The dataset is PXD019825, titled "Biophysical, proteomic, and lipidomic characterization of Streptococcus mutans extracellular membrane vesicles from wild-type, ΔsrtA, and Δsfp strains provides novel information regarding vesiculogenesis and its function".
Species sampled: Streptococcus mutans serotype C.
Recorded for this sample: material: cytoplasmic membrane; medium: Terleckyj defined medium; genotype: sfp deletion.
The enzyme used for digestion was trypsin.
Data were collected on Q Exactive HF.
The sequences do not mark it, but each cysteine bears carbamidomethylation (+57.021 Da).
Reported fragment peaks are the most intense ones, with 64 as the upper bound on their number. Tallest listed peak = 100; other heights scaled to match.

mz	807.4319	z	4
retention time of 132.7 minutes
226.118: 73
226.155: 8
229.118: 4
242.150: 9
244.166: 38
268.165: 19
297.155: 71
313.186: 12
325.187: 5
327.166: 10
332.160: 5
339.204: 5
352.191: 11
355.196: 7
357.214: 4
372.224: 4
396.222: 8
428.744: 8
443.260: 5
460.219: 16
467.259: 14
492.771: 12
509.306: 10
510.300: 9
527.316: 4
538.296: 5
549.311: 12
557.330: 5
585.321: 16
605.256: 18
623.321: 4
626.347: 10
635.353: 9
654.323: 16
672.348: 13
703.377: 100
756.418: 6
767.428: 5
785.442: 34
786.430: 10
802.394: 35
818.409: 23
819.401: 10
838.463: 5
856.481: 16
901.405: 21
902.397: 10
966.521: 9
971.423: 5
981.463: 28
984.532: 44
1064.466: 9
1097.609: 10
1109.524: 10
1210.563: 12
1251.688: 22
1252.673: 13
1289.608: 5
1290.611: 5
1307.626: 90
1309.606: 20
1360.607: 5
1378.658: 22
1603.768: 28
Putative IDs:
1. DLKDLSIAQLATLAGIPQAPTQYDPYAQPK [very high]
PTMs: none; Formula: C146H232N36O46; Error: +2.0 ppm; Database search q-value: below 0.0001; Organism: Streptococcus mutans; Neutral mass: 3225.698 Da
Annotated peaks:
244.166 y2
372.224 y3
443.260 y4
703.377 y6
352.191 y6^2
818.409 y7
981.463 y8
1109.524 y9
1210.563 y10
1307.626 y11
654.323 y11^2
1378.658 y12
1603.768 y14
802.394 y14^2
229.118 b2
357.214 b3
585.321 b5
672.348 b6
785.442 b7
856.481 b8
428.744 b8^2
984.532 b9
492.771 b9^2
1097.609 b10
549.311 b10^2
635.353 b12^2
226.155 y2-H2O
355.196 y3-NH3
1289.608 y11-H2O
1290.611 y11-NH3
339.204 b3-H2O
767.428 b7-H2O
838.463 b8-H2O
966.521 b9-H2O
1251.688 b12-H2O
1252.673 b12-NH3
626.347 b12-H2O^2
557.330 a5
226.118 internal-PQ
242.150 internal-QL
268.165 internal-GIP
297.155 internal-PQA
313.186 internal-IAQ
327.166 internal-PTQ
332.160 internal-PYA
396.222 internal-GIPQ
460.219 internal-PYAQ
605.256 internal-PTQYD